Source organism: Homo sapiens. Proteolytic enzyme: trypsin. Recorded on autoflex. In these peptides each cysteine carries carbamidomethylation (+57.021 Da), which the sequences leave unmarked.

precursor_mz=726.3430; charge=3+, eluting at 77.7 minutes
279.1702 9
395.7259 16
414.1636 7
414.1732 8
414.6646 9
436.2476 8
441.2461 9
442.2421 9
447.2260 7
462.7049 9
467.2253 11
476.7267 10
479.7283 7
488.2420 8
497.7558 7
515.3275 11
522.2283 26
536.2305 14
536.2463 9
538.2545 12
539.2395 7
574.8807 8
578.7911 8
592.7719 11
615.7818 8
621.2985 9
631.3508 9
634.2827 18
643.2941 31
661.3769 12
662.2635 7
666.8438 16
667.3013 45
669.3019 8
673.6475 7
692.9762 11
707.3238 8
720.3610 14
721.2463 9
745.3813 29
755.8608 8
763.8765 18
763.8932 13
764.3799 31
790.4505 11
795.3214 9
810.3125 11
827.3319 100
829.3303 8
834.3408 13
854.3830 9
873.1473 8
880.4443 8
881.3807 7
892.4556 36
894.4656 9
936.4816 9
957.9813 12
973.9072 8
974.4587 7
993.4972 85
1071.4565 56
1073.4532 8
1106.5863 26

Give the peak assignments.
515.3275 y4+
745.3813 y6+
892.4556 y7+
993.4972 y8+
1106.5863 y9+
755.8608 y12++
467.2253 b4+
538.2545 b5+
667.3013 b6+
827.3319 b7+
414.1732 b7++
462.7049 b8++
1071.4565 b9+
536.2305 b9++
592.7719 b10++
643.2941 b11++
488.2420 y8-H2O++
666.8438 y11-H2O++
634.2827 b11-H2O++

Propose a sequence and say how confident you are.
1) THVEAECPFLTFDDLLNR	0.99

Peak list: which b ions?
b4, b5, b6, b7, b8, b9, b10 and b11.